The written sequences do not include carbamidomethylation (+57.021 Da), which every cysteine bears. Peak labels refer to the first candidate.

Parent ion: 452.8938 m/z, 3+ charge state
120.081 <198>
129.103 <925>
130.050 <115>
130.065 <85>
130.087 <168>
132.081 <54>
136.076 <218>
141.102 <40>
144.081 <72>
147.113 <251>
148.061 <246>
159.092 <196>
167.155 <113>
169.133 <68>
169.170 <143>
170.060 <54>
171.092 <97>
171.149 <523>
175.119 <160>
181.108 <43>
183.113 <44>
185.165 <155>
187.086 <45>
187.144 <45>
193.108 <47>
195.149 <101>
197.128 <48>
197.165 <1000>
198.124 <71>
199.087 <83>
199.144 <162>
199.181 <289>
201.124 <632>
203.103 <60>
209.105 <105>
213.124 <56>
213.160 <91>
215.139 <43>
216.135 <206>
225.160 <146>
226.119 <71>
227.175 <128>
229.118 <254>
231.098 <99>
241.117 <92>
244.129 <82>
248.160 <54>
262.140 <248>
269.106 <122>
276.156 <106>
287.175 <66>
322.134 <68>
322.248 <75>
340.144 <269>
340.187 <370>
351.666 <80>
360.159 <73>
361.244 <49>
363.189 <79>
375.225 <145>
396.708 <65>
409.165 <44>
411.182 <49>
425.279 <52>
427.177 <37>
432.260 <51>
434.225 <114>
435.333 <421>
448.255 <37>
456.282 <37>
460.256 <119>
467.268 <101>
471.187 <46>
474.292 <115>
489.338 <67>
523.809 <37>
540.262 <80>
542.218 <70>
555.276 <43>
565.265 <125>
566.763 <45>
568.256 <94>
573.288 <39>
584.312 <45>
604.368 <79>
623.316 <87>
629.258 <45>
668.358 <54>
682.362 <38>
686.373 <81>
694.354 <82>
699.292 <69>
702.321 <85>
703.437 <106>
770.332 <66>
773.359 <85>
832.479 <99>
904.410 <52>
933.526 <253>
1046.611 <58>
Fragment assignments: 197.17: a2 | 340.19: b3 | 340.14: internal MAH | 148.06: y1 | 225.16: b2 | 565.27: y5 | 130.05: y1-18 | 434.23: y4 | 276.16: y2 | 209.11: y4-17^2 | 702.32: y6 | 773.36: y7 | 351.67: y6^2 | 363.19: y3 | 360.16: internal DLM | 396.71: b7^2 | 904.41: y8 | 411.18: internal AHMA | 471.19: internal MAHM | 566.76: y10^2 | 584.31: b5 | 427.18: internal HMAS
Possible identities:
- (+26.02)-VVDLMAHMASKE (fairly confident)
Calculated monoisotopic mass: 1355.6577 Da
Protein match: Glyceraldehyde-3-phosphate dehydrogenase (GAPDH, P04406)
Position in protein: 324-335
Species: Homo sapiens
Neutral mass: 1355.660 Da

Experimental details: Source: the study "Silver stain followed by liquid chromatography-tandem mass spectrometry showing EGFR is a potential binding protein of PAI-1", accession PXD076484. Sample: Homo sapiens. Experimental condition: strain: Panc-1; material: pancreatic ductal adenocarcinoma cells; treatment: pull-down with bait Flag-PAI-1; extract: anti-Flag immunoprecipitate. Digestion of the proteins employed trypsin. Fragment spectra were generated by HCD and measured on Q Exactive Plus.